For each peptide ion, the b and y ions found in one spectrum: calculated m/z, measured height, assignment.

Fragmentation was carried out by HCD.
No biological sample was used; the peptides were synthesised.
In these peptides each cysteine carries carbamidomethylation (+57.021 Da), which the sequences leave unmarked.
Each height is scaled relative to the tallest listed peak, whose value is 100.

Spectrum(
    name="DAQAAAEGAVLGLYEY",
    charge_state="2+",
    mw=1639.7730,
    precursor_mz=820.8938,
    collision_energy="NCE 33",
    peak_list={182.081: (100, "y1"), 386.167: (74, "b4"), 785.342: (74, "b9"), 315.130: (73, "b3"), 457.204: (67, "b5"), 528.241: (47, "b6"), 884.411: (42, "b10"), 187.071: (39, "b2"), 311.124: (31, "y2"), 714.305: (31, "b8"), 474.187: (26, "y3"), 657.284: (25, "b7"), 1054.516: (22, "b12"), 757.377: (16, "y6"), 997.495: (8, "b11"), 587.271: (6, "y4")}
)

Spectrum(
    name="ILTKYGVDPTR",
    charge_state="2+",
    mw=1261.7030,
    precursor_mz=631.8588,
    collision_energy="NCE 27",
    peak_list={373.219: (100, "y3"), 807.400: (76, "y7"), 518.775: (59, "y9 2+"), 644.336: (53, "y6"), 890.498: (33, "b8"), 1036.542: (31, "y9"), 227.175: (24, "b2"), 575.317: (23, "y10 2+"), 468.251: (19, "y8 2+"), 619.381: (17, "b5"), 935.495: (15, "y8"), 328.223: (12, "b3"), 488.246: (8, "y4"), 456.318: (7, "b4"), 587.315: (6, "y5"), 175.119: (6, "y1"), 775.471: (4, "b7"), 676.403: (3, "b6"), 1149.626: (2, "y10"), 1088.599: (1, "b10"), 404.203: (1, "y7 2+")}
)

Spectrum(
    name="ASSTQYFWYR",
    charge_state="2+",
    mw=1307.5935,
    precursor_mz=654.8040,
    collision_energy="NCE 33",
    peak_list={834.393: (100, "y5"), 671.330: (67, "y4"), 962.452: (46, "y6"), 524.262: (44, "y3"), 338.182: (28, "y2"), 1150.532: (23, "y8"), 175.119: (22, "y1"), 1063.500: (21, "y7"), 159.076: (20, "b2"), 1237.564: (3, "y9"), 475.215: (2, "b5"), 347.156: (2, "b4"), 619.285: (2, "y9 2+"), 638.278: (2, "b6"), 1134.489: (1, "b9"), 246.108: (1, "b3"), 481.730: (1, "y6 2+"), 532.253: (1, "y7 2+"), 971.426: (1, "b8"), 417.700: (1, "y5 2+")}
)

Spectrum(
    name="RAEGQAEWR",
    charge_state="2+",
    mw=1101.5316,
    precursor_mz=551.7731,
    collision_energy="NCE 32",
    peak_list={742.348: (100, "b7"), 361.198: (55, "y2"), 175.119: (45, "y1"), 946.438: (33, "y8"), 746.358: (26, "y6"), 928.427: (20, "b8"), 357.188: (19, "b3"), 875.401: (16, "y7"), 542.268: (12, "b5"), 613.305: (11, "b6"), 561.278: (4, "y4"), 228.146: (3, "b2")}
)

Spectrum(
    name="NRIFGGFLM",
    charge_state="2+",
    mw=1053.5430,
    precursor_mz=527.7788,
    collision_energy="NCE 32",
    peak_list={792.415: (100, "b7"), 150.058: (42, "y1"), 645.347: (32, "b6"), 905.499: (28, "b8"), 263.142: (16, "y2"), 531.304: (4, "b4"), 588.325: (3, "b5"), 384.235: (3, "b3"), 271.151: (3, "b2")}
)

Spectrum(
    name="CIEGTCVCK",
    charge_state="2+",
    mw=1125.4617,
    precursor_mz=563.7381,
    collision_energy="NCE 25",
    peak_list={853.354: (100, "y7"), 724.312: (38, "y6"), 274.122: (35, "b2"), 403.165: (15, "b3"), 307.143: (11, "y2"), 147.113: (6, "y1"), 667.290: (6, "y5"), 566.242: (5, "y4"), 966.438: (5, "y8"), 406.212: (1, "y3")}
)

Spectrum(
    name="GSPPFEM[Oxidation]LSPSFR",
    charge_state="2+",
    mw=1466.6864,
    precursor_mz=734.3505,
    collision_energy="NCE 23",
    peak_list={662.324: (100, "y11 2+"), 1226.587: (4, "y10"), 506.272: (4, "y4"), 593.304: (2, "y5"), 962.429: (2, "b9"), 853.424: (1, "y7"), 706.388: (1, "y6"), 982.466: (1, "y8"), 875.397: (1, "b8"), 615.277: (1, "b6"), 705.840: (1, "y12 2+"), 613.797: (1, "y10 2+"), 1129.535: (1, "y9"), 762.313: (1, "b7"), 486.235: (1, "b5"), 339.166: (1, "b4"), 175.119: (1, "y1"), 242.114: (1, "b3"), 1323.640: (1, "y11"), 409.219: (1, "y3"), 1293.582: (1, "b12"), 1059.482: (1, "b10"), 145.061: (1, "b2")}
)